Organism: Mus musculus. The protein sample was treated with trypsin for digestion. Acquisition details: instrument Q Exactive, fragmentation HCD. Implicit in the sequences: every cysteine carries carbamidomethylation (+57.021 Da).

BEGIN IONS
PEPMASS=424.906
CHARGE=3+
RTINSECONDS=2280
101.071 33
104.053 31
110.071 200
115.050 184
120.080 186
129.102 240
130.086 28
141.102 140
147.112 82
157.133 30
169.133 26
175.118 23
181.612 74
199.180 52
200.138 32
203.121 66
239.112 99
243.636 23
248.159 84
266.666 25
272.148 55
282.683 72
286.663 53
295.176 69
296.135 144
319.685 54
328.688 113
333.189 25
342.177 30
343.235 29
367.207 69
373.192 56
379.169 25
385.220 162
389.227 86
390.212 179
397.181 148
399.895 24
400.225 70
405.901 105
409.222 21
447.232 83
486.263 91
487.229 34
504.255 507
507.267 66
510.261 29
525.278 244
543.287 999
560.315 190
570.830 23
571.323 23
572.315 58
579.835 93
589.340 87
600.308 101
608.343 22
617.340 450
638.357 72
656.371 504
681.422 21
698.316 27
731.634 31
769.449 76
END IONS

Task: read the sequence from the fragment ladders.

For precursor m/z 424.906 and charge 3+: neutral mass 1271.696 Da.

From the C-terminus, the y series, with water plus one proton (19.018) as its origin:
y1 147.112: +128.094 = K
y2 248.159: +101.047 = T
y3 385.220: +137.061 = H
y4 486.263: +101.043 = T
y5 543.287: +57.024 = G
y6 656.371: +113.084 = L/I
y7 769.449: +113.078 = L/I
From: last y ion; to: whole peptide (MH+); difference: 503.25 = a stretch of undetermined residues

b series, reading in from the N-terminus, initial value a proton (1.007):
b ion 390.212: +389.205 = a stretch of undetermined residues
b ion 504.255: +114.043 = N
b ion 617.340: +113.085 = L/I

From these steps alone: {389.205}NLLGTHTK. L = Leu or Ile.

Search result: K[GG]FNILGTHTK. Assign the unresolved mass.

389.205 Da is K[GG]F, whose residues add up to 389.206.
Calculated mass 1271.699 Da; observed 1271.696 Da.

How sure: confident
Peaks accounted for: imm. H at 110.07 | imm. F at 120.08 | y1-H2O at 129.10 | y1-NH3 at 130.09 | y1 at 147.11 | int. TH at 239.11 | y4++ at 243.64 | y2 at 248.16 | y5++ at 272.15 | int. GTH at 296.14 | y6-H2O++ at 319.69 | y6++ at 328.69 | y3-H2O at 367.21 | y3 at 385.22 | b2 at 390.21 | int. GTHT at 397.18 | y4 at 486.26 | b3-NH3 at 487.23 | b3 at 504.26 | y5-H2O at 525.28 | y5 at 543.29 | a4 at 589.34 | b4-NH3 at 600.31 | b4 at 617.34 | y6-H2O at 638.36 | y6 at 656.37 | y7 at 769.45